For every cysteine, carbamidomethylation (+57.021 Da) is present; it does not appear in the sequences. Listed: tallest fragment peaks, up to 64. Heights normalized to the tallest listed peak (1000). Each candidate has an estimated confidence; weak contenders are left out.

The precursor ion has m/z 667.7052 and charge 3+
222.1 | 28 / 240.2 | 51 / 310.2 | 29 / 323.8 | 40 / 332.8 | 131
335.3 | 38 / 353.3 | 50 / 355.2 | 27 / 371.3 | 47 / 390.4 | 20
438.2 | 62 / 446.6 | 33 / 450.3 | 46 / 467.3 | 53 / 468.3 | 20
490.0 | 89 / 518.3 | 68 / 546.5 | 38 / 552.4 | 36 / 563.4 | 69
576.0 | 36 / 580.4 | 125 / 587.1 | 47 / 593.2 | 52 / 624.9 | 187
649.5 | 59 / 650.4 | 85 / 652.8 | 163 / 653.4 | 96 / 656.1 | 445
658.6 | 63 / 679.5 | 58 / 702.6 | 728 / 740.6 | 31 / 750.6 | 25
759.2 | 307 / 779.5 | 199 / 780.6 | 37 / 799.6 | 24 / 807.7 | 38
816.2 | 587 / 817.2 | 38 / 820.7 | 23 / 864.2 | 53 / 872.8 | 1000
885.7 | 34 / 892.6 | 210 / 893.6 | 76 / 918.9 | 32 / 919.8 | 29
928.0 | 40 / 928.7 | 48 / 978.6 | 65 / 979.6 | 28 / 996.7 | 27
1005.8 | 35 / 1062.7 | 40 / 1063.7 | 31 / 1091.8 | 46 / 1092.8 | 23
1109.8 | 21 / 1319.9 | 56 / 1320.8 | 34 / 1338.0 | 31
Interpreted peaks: 872.8 is y15++, 702.6 is y12++, 816.2 is y14++, 759.2 is y13++, 892.6 is y7, 779.5 is y6, 624.9 is y16+++, 652.8 is y11++, 332.8 is y5++, 580.4 is b5-H2O, 490.0 is b9-H2O++, 893.6 is y7 M+1, 978.6 is b9-H2O, 438.2 is y3, 679.5 is b6-H2O, 467.3 is b4-H2O, 240.2 is b2-H2O, 353.3 is b3-H2O, 371.3 is b3, 1062.7 is y9, 780.6 is y6 M+1, 1005.8 is y8, 1338.0 is b12, 1063.7 is y9 M+1, 310.2 is y2, 996.7 is b9, 1109.8 is b10
Putative IDs:
#1 EKLNIVNQGLLDPEKYK, near certain
Modified residues: none | Molecular formula: C90H149N23O28 | Calculated mass: 2000.0942 Da | Explained intensity: 69% | Bonds covered: 13 of 16 | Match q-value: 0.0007 | Protein match: UPF0435 protein SAV1880 (SAV1880, Q99T01) | Position in protein: 14-30 | Taxon: Staphylococcus aureus | Order taken from the database: N7-Q8, P13-E14, Y16-K17

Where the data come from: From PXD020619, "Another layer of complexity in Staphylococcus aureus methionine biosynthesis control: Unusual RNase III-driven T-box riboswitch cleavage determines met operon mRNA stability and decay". Species: Staphylococcus aureus subsp. aureus str. Newman. Sample details: strain: Newman; material: cells; medium: chemically defined medium without methionine; treatment: methionine addition after methionine deprivation; dose: 10 mM methionine. The enzyme used for digestion was trypsin. Expect fragment mass errors of up to 0.5 m/z.